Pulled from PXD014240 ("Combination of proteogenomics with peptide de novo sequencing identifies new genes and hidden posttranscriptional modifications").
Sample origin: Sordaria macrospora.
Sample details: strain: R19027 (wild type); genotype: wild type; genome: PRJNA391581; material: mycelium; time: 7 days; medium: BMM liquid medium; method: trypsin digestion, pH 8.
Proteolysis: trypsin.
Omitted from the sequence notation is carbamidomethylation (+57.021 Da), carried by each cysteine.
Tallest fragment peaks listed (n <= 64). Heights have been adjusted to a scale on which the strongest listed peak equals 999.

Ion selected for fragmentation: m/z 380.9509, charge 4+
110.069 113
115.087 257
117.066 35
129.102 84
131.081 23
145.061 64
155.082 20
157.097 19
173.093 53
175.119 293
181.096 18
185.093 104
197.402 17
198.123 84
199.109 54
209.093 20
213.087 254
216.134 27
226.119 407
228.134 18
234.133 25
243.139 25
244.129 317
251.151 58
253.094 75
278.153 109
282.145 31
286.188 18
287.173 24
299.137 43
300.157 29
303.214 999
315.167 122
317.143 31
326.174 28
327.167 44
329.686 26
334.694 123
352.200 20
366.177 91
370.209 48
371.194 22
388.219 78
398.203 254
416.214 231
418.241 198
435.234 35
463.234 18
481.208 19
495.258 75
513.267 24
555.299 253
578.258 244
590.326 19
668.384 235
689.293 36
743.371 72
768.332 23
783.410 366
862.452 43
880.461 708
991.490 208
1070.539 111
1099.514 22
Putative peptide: SGVATPQPDLHDKR - 99%
Elemental formula: C64H105N21O22 | Calculated mass: 1519.7743 Da | Precursor mass error: +0.1 ppm | Bond coverage: 12 of 13 | Protein match: non-specific serine/threonine protein kinase (SMACR_02921, A0A8S8ZXD3) | Protein positions: 28-41 | Taxon: Sordaria macrospora | Observed mass: 1519.774 Da | Residues whose order the peaks leave open: S1-G2
Explained peaks:
110.069 113 H immonium
115.087 257 ?
117.066 35 a2
129.102 84 internal-GV-CO
131.081 23 ?
145.061 64 b2
155.082 20 internal-AT-H2O
157.097 19 internal-GV
173.093 53 internal-AT
175.119 293 y1
181.096 18 internal-TP-H2O
185.093 104 internal-PD-CO
197.402 17 ?
198.123 84 ?
199.109 54 internal-TP
209.093 20 ?
213.087 254 internal-PD
216.134 27 a3
226.119 407 b3-H2O
228.134 18 internal-GVA
234.133 25 ?
243.139 25 ?
244.129 317 b3
251.151 58 internal-LH
253.094 75 internal-HD
278.153 109 y4++
282.145 31 ?
286.188 18 y2-NH3
287.173 24 a4
299.137 43 ?
300.157 29 ?
303.214 999 y2
315.167 122 b4
317.143 31 ?
326.174 28 ?
327.167 44 internal-TPQ
329.686 26 ?
334.694 123 y5++
352.200 20 ?
366.177 91 internal-DLH
370.209 48 ?
371.194 22 ?
388.219 78 a5
398.203 254 b5-H2O
416.214 231 b5
418.241 198 y3
435.234 35 ?
463.234 18 ?
481.208 19 ?
495.258 75 b6-H2O
513.267 24 b6
555.299 253 y4
578.258 244 internal-PDLHD
590.326 19 ?
668.384 235 y5
689.293 36 ?
743.371 72 ?
768.332 23 ?
783.410 366 y6
862.452 43 y7-H2O
880.461 708 y7
991.490 208 y8-NH3
1070.539 111 ?
1099.514 22 ?